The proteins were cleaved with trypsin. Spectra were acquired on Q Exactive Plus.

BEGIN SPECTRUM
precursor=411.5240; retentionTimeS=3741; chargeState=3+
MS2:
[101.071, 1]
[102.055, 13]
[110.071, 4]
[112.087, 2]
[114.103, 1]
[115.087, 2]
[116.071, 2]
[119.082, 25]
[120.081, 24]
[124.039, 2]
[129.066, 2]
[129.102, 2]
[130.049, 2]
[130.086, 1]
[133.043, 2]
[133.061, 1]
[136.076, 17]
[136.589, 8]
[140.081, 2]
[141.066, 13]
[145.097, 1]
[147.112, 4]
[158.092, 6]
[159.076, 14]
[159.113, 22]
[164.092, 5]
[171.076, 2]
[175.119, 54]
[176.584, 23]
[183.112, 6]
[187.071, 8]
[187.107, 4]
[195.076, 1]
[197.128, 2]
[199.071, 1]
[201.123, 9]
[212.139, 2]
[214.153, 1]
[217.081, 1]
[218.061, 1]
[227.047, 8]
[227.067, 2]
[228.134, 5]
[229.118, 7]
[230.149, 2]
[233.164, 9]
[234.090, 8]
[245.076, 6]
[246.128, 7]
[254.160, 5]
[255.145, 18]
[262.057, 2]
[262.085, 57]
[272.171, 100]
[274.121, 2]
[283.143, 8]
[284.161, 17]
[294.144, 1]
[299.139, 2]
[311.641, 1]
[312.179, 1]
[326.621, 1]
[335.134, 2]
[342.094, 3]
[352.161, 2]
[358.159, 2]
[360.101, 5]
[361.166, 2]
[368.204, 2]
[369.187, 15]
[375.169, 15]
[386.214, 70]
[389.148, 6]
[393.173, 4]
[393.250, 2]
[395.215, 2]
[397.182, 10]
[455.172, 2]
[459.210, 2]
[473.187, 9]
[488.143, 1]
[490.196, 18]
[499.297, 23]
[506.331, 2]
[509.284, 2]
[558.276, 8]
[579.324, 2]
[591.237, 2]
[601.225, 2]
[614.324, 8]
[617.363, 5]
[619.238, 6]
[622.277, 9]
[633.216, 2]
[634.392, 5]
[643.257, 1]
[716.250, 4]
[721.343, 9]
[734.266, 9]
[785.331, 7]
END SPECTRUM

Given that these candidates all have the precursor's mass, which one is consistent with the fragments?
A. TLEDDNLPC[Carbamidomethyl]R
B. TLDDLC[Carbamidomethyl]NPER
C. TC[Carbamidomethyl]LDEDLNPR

The answer is C. Looking at matched b and y ions, we get 2 for A, 2 for B and 11 for C.

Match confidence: 99%
Explained peaks:
272.17 y2+
386.21 y3+
262.09 b2+
175.12 y1+
499.30 y4+
255.15 y2-NH3+
490.20 b4+
369.19 y3-NH3+
375.17 b3+
102.06 E immonium
734.27 b6+
201.12 internal LD-CO
473.19 internal LDED
614.32 y5+
136.59 y2++
234.09 a2+
229.12 internal LD
246.13 internal C[Carbamidomethyl]L-CO
245.08 internal DE
389.15 internal C[Carbamidomethyl]LD
619.24 b5+
158.09 y1-NH3+
360.10 internal DED
228.13 internal LN
254.16 y2-H2O+
716.25 b6-H2O+
342.09 internal DED-H2O
133.04 C(cam) immonium
368.20 y3-H2O+
274.12 internal C[Carbamidomethyl]L
358.16 internal LDE
227.07 internal DE-H2O
601.23 b5-H2O+
112.09 R-NH3 immonium
217.08 internal DE-CO